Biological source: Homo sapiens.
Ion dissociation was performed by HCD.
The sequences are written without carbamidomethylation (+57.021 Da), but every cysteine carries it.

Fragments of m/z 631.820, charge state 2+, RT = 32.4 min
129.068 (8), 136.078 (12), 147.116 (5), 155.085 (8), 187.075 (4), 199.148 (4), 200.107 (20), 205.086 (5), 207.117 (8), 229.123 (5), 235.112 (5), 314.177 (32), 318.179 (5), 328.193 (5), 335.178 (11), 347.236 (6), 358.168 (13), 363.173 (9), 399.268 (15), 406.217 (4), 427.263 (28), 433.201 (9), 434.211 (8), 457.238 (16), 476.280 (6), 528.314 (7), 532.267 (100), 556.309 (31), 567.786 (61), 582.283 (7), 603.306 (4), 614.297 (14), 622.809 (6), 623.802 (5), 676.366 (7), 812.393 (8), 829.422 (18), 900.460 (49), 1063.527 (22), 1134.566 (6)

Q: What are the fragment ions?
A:
mz,ion
136.078,imm. Y
147.116,y1
347.236,y3
476.280,y4
532.267,y9(2+)
567.786,y10(2+)
900.460,y8
1063.527,y9
1134.566,y10

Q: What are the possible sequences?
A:
- KAYSEAHEISK	firm, 99%

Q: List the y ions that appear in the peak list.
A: y1, y3, y4, y8, y9 and y10.

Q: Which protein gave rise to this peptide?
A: 14-3-3 protein gamma (YWHAG, P61981), residues 152 to 162.

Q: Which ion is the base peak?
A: m/z 532.267: y9(2+), the last 9 residues (YSEAHEISK), charge 2+.